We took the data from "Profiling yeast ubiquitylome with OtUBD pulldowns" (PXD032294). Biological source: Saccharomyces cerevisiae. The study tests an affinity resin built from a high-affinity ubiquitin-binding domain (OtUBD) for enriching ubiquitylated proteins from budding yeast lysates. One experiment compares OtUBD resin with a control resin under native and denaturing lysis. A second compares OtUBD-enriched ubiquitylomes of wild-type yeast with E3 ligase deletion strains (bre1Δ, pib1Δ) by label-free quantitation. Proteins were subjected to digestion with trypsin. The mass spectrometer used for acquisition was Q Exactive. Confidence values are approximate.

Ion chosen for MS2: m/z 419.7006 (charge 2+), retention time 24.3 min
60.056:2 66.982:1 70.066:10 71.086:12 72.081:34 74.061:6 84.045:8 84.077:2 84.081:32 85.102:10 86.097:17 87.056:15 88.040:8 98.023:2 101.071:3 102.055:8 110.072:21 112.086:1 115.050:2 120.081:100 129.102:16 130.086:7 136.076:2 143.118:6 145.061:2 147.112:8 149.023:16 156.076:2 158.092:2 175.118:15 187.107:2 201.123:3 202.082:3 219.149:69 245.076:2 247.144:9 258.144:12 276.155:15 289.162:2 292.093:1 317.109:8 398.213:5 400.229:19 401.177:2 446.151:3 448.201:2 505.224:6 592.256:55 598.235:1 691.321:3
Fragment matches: 120.08 -> imm F, 219.15 -> a(2), 592.26 -> y(6), 72.08 -> imm V, 84.08 -> imm K-NH3, 129.10 -> y(1)-H2O, 276.16 -> y(2), 87.06 -> int. GG-CO, 258.14 -> y(2)-H2O, 247.14 -> b(2), 317.11 -> int. SGGD, 84.05 -> imm E-H2O, 88.04 -> imm D, 102.06 -> imm E, 147.11 -> y(1), 130.09 -> y(1)-NH3, 505.22 -> y(5), 691.32 -> y(7), 202.08 -> int. SGG, 448.20 -> y(4), 245.08 -> int. DE, 115.05 -> int. GG, 145.06 -> int. SG, 187.11 -> int. VS
Assignment: FVSGGDEK
Conf.: 99%
Alternatives: none in contention
Calculated mass: 837.3868 Da
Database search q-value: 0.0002
Source protein: Elongator complex protein 2 (ELP2, P42935)
Taxon: Saccharomyces cerevisiae